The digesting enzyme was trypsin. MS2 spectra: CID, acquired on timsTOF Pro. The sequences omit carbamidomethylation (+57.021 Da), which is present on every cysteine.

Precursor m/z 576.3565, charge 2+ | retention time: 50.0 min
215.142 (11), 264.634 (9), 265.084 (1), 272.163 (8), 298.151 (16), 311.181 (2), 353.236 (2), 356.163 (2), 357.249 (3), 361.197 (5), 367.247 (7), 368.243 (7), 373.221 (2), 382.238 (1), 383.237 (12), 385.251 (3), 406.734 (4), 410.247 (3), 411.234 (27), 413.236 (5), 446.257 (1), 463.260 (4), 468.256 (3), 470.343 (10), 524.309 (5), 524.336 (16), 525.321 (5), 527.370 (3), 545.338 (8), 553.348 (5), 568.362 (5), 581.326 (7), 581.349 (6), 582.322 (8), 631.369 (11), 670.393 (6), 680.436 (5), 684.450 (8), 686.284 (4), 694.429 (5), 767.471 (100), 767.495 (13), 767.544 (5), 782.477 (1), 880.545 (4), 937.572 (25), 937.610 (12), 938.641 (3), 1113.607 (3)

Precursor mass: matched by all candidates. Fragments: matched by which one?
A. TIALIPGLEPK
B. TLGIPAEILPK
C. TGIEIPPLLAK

TLGIPAEILPK, labeled B.

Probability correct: 99%
Interpreted peaks:
ion	m/z
b2	215.14
b3	272.16
y3	357.25
b4	385.25
y4	470.34
int. PAEIL	524.31
b6	553.35
y7	767.47
y8	880.55
y9	937.57